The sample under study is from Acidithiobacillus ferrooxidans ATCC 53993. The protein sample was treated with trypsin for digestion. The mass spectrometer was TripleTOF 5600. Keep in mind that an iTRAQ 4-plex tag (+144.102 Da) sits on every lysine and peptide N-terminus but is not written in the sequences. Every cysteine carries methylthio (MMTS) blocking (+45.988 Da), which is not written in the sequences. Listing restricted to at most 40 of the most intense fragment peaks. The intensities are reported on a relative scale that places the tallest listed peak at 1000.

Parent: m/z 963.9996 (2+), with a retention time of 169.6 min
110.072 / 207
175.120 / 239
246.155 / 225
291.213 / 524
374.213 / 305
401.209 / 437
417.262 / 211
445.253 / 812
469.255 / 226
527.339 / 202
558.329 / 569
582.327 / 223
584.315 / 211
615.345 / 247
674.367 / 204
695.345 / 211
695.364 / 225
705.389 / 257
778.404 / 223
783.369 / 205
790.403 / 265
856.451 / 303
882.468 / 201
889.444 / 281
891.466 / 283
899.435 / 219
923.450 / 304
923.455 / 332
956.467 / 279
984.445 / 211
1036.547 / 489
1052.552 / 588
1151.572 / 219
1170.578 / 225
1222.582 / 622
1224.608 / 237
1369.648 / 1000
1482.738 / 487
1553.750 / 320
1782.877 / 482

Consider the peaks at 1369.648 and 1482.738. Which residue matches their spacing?
The spacing of 113.090 matches leucine or isoleucine (L/I), whose residue mass is 113.084.

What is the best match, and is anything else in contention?
TQALFADFVSSLAAADR
ID confidence: 0.99
Also possible: n/a

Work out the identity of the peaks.
y1+ at 175.120, y8+ at 790.403, y10+ at 1036.547, y11+ at 1151.572, y12+ at 1222.582, y13+ at 1369.648, y14+ at 1482.738, b1+ at 246.155, b2+ at 374.213, b3+ at 445.253, b4+ at 558.329, b5+ at 705.389, b7+ at 891.466, b10+ at 1224.608, a3+ at 417.262

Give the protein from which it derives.
UDP-N-acetylmuramate--L-alanine ligase (murC, B5ELC2), residues 368 to 384.

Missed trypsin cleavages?
None.

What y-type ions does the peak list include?
y1, y8, y10, y11, y12, y13 and y14.